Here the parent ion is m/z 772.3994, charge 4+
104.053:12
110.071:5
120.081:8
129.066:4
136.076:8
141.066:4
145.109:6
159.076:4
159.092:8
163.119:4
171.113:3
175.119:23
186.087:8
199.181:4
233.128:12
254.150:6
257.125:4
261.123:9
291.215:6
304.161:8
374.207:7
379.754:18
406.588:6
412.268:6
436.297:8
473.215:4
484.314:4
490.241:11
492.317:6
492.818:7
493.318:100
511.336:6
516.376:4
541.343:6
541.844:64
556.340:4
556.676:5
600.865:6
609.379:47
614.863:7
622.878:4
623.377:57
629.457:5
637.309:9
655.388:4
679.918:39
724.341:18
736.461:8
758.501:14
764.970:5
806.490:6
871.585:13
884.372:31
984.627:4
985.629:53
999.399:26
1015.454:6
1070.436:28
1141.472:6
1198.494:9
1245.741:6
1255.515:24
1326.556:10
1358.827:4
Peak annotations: 104.053 M immonium, 120.081 F immonium, 129.066 internal AG, 136.076 Y immonium, 141.066 internal GT-H2O, 145.109 whole tag, 159.076 internal GT, 159.092 W immonium, 171.113 internal LG, 175.119 y1+, 186.087 internal AGG, 233.128 internal PY-CO, 257.125 internal AGGA, 261.123 internal PY, 304.161 y2+, 374.207 internal PYL, 379.754 b4++, 436.297 b5++, 473.215 y3-NH3+, 484.314 b6-H2O++, 490.241 y3+, 493.318 b6++, 516.376 b2+, 541.844 b7++, 614.863 b8-NH3++, 623.377 b8++, 629.457 b3+, 637.309 y4+, 679.918 b9++, 724.341 y5+, 736.461 b10++, 758.501 b4+, 764.970 b11++, 806.490 b12-H2O++, 871.585 b5+, 884.372 y6+, 985.629 b6+, 999.399 y7+, 1070.436 y8+, 1141.472 y9+, 1198.494 y10+, 1245.741 b8+, 1255.515 y11+, 1326.556 y12+, 1358.827 b9+
Sequence: [+144.1021]-K[+144.1021]VIEINPYLLGTMAGGAADC[+57.0215]SFWER
Probability: 99%
Modified residues: an iTRAQ 4-plex tag on the N-terminus, an iTRAQ 4-plex tag on K1 and carbamidomethylation on C20
Elemental formula: C133[13C]6H216N34[15N]2O39S2
Mass error: +2.5 ppm
Share of listed intensity explained: 84%
Cleavages seen: 22 of 24
Source protein: Proteasome subunit beta type-5 (Psmb5, O55234)
Location: 92-116
Precursor neutral mass: 3085.568 Da

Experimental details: Sample species: Mus musculus. Sample conditions: material: sperm; itraq mix: Cmtm4 knockout and wild type. Proteins were cut into peptides with trypsin. Acquisition instrument: Q Exactive.